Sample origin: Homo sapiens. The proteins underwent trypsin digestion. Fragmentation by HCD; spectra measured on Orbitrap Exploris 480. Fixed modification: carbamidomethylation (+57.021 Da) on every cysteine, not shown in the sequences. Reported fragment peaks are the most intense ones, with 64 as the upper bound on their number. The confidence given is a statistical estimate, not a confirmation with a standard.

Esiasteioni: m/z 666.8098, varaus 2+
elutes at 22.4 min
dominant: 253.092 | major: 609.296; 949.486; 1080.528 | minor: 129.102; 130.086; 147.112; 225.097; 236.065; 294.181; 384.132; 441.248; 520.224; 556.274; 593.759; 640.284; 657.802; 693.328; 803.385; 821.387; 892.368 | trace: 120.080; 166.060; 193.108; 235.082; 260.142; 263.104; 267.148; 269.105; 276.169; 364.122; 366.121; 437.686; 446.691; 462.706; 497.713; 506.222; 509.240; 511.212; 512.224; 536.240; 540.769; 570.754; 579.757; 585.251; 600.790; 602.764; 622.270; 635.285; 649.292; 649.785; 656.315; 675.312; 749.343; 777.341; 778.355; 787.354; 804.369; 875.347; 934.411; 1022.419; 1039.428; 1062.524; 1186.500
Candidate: DHMKQHDFFK
Conf.: 99%
Elemental formula: C60H85N17O16S
Calculated monoisotopic mass: 1331.6081 Da
Mass error: -2.3 ppm
Explained intensity: 84%
Species: Aequorea victoria
Observed mass: 1331.605 Da
Peptide ends: one end was not made by the enzyme
Interpreted peaks:
Imm-F	120.080
y1-H2O	129.102
y1-NH3	130.086
y1	147.112
a2	225.097
b2-H2O	235.082
b2	253.092
int(MK)	260.142
int(HM)	269.105
y2-H2O	276.169
y2	294.181
b3-H2O	366.121
b3	384.132
b7-H2O++	437.686
y3	441.248
b7++	446.691
b8-H2O++	511.212
b4	512.224
b8++	520.224
y8++	540.769
y4	556.274
b9-NH3++	585.251
b9++	593.759
y9-NH3++	600.790
y9++	609.296
b5-H2O	622.270
b5	640.284
parent-H2O++	657.802
y5-H2O	675.312
y5	693.328
a6	749.343
b6	777.341
y6-H2O	803.385
y6-NH3	804.369
y6	821.387
b7-NH3	875.347
b7	892.368
y7	949.486
b8-NH3	1022.419
b8	1039.428
y8-H2O	1062.524
y8	1080.528
b9	1186.500